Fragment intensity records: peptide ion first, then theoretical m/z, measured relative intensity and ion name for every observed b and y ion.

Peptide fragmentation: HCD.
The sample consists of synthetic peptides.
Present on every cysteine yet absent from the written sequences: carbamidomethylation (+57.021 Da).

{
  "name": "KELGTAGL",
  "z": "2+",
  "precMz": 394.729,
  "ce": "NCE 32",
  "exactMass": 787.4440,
  "mz": [132.10,189.12,258.14,260.16,329.18,371.23,428.25,529.30,600.34,657.36],
  "i": [100,79,12,7,7,12,8,20,12,20],
  "assignment": ["y1","y2","b2","y3","b7^2","b3","b4","b5","b6","b7"]
}

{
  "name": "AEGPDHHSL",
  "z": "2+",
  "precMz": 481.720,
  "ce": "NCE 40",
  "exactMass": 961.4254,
  "mz": [110.07,132.10,201.09,219.13,247.13,258.11,353.17,356.19,381.68,493.25,608.28,705.33,762.35],
  "i": [100,20,74,36,16,17,21,87,25,48,18,12,39],
  "assignment": ["immonium H","y1","b2","y2","y4^2","b3","y6^2","y3","y7^2","y4","y5","y6","y7"]
}

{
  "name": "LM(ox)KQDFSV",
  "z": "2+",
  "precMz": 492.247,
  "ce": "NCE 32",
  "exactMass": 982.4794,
  "mz": [118.09,205.12,261.13,316.66,352.19,389.22,390.19,433.71,517.28,595.27,632.31,723.37,779.38,866.41,870.40],
  "i": [56,100,28,12,2,5,10,9,10,5,23,52,15,6,24],
  "assignment": ["y1","y2","b2","b5^2","y3","b3","b6^2","b7^2","b4","y5","b5","y6","b6","b7","y7"]
}